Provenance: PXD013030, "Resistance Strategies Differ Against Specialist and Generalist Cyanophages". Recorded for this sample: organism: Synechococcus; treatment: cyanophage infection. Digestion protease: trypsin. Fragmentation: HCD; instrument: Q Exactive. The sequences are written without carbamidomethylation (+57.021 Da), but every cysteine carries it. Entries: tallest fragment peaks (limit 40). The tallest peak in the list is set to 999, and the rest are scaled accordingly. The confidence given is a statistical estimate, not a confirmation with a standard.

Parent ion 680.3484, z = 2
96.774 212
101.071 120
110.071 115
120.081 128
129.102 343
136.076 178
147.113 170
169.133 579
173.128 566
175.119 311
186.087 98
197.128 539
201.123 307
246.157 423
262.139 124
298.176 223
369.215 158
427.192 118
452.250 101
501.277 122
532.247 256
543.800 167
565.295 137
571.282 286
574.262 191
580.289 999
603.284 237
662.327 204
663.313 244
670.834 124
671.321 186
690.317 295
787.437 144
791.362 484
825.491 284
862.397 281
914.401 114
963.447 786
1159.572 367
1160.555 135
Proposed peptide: TVPVTATSAGGGDAR
Estimated confidence: very high, 99%
Molecular formula: C55H94N18O22; Calculated monoisotopic mass: 1358.6790 Da; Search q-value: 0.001; Residues whose order the peaks leave open: T1-V2, G10-D13
Marked peaks: 169.13: int VP-CO, 173.13: a2, 175.12: y1, 186.09: int AGG, 197.13: int VP, 201.12: b2, 246.16: y2, 298.18: b3, 369.22: int PVTA, 532.25: y6, 571.28: y13-H2O++, 580.29: y13++, 603.28: y7, 690.32: y8, 791.36: y9, 862.40: y10, 963.45: y11, 1159.57: y13